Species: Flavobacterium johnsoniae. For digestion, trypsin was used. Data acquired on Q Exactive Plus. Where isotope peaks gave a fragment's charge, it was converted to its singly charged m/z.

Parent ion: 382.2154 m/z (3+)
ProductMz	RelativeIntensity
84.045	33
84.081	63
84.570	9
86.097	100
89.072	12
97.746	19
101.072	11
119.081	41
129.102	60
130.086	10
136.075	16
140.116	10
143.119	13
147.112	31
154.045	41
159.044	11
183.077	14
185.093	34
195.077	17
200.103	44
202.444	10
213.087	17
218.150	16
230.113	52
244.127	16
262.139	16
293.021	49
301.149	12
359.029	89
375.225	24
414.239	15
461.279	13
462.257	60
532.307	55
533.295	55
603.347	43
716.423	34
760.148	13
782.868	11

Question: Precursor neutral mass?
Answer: 1143.624 Da, where the mass equals 3 times (m/z − 1.00728).

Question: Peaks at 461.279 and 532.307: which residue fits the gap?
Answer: The two peaks differ by 71.028; this matches alanine (A), residue mass 71.037.

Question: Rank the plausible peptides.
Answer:
* TQAQLAADKAK: very high, 99%

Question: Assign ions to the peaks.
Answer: y1 = 147.112, y2 = 218.150, y4 = 461.279, y5 = 532.307, y6 = 603.347, y7 = 716.423, b2 = 230.113, b3 = 301.149, y1-H2O = 129.102, y1-NH3 = 130.086, y8-NH3++ = 414.239, b2-NH3 = 213.087, imm Q-NH3 = 84.045, imm K-NH3 = 84.081, imm L/I = 86.097, imm Q = 101.072

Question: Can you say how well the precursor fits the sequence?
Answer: Theoretical m/z 382.2155; mass error -0.4 ppm.

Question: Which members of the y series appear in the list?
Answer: y1, y2, y4, y5, y6 and y7.

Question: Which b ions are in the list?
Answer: b2 and b3.